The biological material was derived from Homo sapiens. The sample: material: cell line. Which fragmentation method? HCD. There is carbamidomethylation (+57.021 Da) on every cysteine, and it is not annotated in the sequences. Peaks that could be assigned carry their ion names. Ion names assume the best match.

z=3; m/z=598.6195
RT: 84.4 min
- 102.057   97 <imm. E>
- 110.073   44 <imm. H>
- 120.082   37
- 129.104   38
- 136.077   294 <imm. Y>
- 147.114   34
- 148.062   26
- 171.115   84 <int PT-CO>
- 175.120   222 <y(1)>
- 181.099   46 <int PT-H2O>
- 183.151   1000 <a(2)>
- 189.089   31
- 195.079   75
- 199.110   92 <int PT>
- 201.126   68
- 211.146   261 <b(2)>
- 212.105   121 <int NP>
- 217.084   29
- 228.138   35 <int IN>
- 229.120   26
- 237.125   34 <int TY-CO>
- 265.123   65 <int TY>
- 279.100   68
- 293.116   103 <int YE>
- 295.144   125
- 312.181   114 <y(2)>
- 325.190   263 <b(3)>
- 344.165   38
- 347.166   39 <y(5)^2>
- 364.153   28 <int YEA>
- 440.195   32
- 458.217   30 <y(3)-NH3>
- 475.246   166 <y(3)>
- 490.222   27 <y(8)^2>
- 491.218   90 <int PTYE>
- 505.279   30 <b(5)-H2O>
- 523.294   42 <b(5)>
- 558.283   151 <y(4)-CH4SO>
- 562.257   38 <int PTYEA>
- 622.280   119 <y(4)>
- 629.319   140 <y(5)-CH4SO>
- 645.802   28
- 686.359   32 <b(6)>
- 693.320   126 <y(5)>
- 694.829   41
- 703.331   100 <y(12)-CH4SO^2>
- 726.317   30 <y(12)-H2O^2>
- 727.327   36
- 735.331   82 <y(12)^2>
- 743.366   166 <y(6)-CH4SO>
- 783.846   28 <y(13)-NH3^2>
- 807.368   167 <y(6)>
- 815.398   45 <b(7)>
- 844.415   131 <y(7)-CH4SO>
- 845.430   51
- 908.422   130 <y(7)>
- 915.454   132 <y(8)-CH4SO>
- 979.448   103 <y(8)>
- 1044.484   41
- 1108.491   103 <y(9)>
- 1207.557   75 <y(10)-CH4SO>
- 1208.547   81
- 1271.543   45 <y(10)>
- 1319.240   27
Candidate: PINPTYEATNAM[Oxidation]YHR [confident]
Chemical formula: C78H116N22O25S
Precursor mass error: +9.1 ppm
Intensity explained: 85%
Cleavages seen: 12 of 14
From protein: Proline dehydrogenase 1, mitochondrial (PRODH, O43272)
Residues: 462-476
Order not shown by the fragments: P1-I2, P4-T5